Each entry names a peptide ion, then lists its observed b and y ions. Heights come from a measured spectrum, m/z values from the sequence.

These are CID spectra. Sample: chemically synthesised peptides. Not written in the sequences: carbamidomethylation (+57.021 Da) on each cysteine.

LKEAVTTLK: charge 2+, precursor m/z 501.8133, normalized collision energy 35
[242.19,200] b2
[260.20,20] y2
[361.24,30] y3
[371.23,100] b3
[372.22,20] b7^2+
[442.27,30] b4
[445.27,310] y8^2+
[462.29,90] y4
[541.33,40] b5
[561.36,80] y5
[632.40,240] y6
[642.38,20] b6
[743.43,60] b7
[761.44,1000] y7
[856.51,40] b8
[889.54,20] y8

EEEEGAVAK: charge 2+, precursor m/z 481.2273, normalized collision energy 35
[147.11,86] y1
[218.15,486] y2
[223.14,29] y5^2+
[259.09,171] b2
[317.22,514] y3
[352.18,200] y7^2+
[388.26,229] y4
[416.71,114] y8^2+
[445.28,1000] y5
[517.18,114] b4
[574.32,343] y6
[703.36,171] y7
[744.30,29] b7
[815.34,29] b8

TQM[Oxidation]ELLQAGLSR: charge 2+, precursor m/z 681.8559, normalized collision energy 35
[230.11,160] b2
[262.15,270] y2
[372.72,10] y7^2+
[375.24,170] y3
[377.15,90] b3
[429.26,20] y8^2+
[432.26,600] y4
[503.29,810] y5
[506.19,140] b4
[567.30,440] y10^2+
[619.28,380] b5
[631.35,1000] y6
[732.36,400] b6
[744.44,800] y7
[857.52,250] y8
[860.42,290] b7
[931.46,340] b8
[986.56,330] y9
[988.48,140] b9
[1101.56,310] b10
[1133.60,660] y10
[1188.59,80] b11

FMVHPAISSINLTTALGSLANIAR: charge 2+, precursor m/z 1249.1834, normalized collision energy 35
[473.28,20] y4
[515.24,270] b4
[544.32,60] y5
[594.34,30] y12^2+
[612.30,20] b5
[650.88,20] y13^2+
[655.85,30] b12^2+
[657.40,60] y6
[683.33,120] b6
[706.37,20] b13^2+
[707.90,30] y14^2+
[744.44,80] y7
[756.90,70] b14^2+
[764.45,30] y15^2+
[792.42,30] b15^2+
[796.42,220] b7
[801.46,280] y8
[807.96,20] y16^2+
[851.48,20] y17^2+
[877.47,20] b17^2+
[883.45,70] b8
[914.54,210] y9
[920.98,40] b18^2+
[943.54,50] y19^2+
[970.48,80] b9
[977.53,30] b19^2+
[985.58,190] y10
[992.07,120] y20^2+
[1013.05,20] b20^2+
[1060.59,200] y21^2+
[1070.07,50] b21^2+
[1083.57,120] b10
[1086.63,220] y11
[1110.13,60] y22^2+
[1126.61,60] b22^2+
[1162.13,70] b23^2+
[1175.65,110] y23^2+
[1187.67,400] y12
[1197.61,140] b11
[1300.76,180] y13
[1310.69,170] b12
[1411.74,70] b13
[1414.80,360] y14
[1512.79,20] b14
[1527.89,130] y15
[1583.83,90] b15
[1614.92,240] y16
[1696.91,90] b16
[1701.95,570] y17
[1753.93,30] b17
[1815.03,210] y18
[1840.96,20] b18
[1886.07,100] y19
[1954.05,20] b19
[1983.12,1000] y20

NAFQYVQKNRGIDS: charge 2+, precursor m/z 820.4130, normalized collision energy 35
[333.16,40] b3
[461.21,20] b4
[547.28,30] y5
[590.31,20] y10^2+
[624.28,50] b5
[625.33,80] b10^2+
[654.34,40] y11^2+
[661.33,110] y6
[710.38,30] b12^2+
[723.35,60] b6
[727.87,100] y12^2+
[763.39,50] y13^2+
[767.89,1000] b13^2+
[789.42,80] y7
[851.40,10] b7
[917.48,100] y8
[1016.55,100] y9
[1093.54,10] b9
[1179.61,90] y10
[1307.67,30] y11

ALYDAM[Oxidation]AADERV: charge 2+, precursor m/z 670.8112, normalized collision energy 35
[274.19,80] y2
[348.19,50] b3
[403.23,230] y3
[404.19,60] y7^2+
[439.71,30] y8^2+
[463.22,90] b4
[497.22,30] y9^2+
[518.26,440] y4
[534.26,100] b5
[578.75,1000] y10^2+
[589.29,270] y5
[612.27,550] b11^2+
[635.29,70] y11^2+
[660.33,230] y6
[681.29,90] b6
[752.33,170] b7
[807.37,300] y7
[823.37,290] b8
[878.40,240] y8
[938.39,150] b9
[993.43,350] y9
[1067.44,80] b10
[1156.49,190] y10

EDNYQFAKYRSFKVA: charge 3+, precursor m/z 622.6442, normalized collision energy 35
[189.12,81] y2
[245.08,135] b2
[359.12,54] b3
[435.75,162] y7^2+
[464.29,54] y4
[498.72,54] b8^2+
[499.79,108] y8^2+
[522.18,81] b4
[535.31,379] y9^2+
[551.32,81] y5
[580.26,379] b9^2+
[608.85,379] y10^2+
[650.24,54] b5
[658.31,54] b10^2+
[672.87,433] y11^2+
[701.82,81] b11^2+
[754.41,460] y12^2+
[775.36,297] b12^2+
[797.31,108] b6
[811.43,622] y13^2+
[839.40,1000] b13^2+
[868.35,108] b7
[870.48,108] y7
[888.94,81] b14^2+
[998.58,54] y8